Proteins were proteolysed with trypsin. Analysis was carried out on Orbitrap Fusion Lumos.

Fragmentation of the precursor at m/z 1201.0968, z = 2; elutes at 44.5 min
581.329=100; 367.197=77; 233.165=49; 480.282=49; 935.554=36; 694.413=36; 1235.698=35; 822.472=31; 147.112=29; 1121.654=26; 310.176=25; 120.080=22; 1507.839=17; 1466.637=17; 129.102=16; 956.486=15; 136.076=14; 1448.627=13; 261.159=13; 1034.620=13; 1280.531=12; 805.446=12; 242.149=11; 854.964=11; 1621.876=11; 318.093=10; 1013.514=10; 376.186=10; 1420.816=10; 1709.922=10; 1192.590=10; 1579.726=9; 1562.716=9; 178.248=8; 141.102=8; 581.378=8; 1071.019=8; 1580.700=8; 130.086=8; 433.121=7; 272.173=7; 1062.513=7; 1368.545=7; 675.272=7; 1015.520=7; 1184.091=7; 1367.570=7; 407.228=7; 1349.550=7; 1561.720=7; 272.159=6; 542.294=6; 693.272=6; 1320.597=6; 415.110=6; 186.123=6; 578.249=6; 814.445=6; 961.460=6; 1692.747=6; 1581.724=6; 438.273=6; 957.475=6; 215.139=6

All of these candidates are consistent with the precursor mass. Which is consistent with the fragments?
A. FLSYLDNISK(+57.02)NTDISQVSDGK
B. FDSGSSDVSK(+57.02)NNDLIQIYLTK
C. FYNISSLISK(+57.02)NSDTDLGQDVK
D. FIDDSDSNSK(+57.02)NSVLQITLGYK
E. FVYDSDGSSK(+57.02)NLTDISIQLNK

D (FIDDSDSNSK(+57.02)NSVLQITLGYK). Count the b and y ions that match: 3 for A, 1 for B, 1 for C, 26 for D and 3 for E.

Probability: 90%
Fragment matches:
- imm(F), 120.080
- y1-18, 129.102
- y1-17, 130.086
- imm(Y), 136.076
- y1, 147.112
- int IT, 215.139
- a2, 233.165
- int LQ, 242.149
- b2, 261.159
- int TLG, 272.159
- y2, 310.176
- int DDS, 318.093
- y3, 367.197
- b3, 376.186
- int DDSD, 433.121
- y4, 480.282
- b5, 578.249
- y5, 581.329
- b6, 693.272
- y6, 694.413
- y7-17, 805.446
- y7, 822.472
- y15^2+, 854.964
- y8, 935.554
- b17^2+, 961.460
- y18^2+, 1013.514
- y9, 1034.620
- y19-17^2+, 1062.513
- y19^2+, 1071.019
- y10, 1121.654
- parent-17^2+, 1192.590
- y11, 1235.698
- b11, 1280.531
- b12-18, 1349.550
- b12, 1367.570
- y12, 1420.816
- b13-18, 1448.627
- b13, 1466.637
- y13, 1507.839
- b14-18, 1561.720
- b14-18 13C, 1562.716
- b14, 1579.726
- y14, 1621.876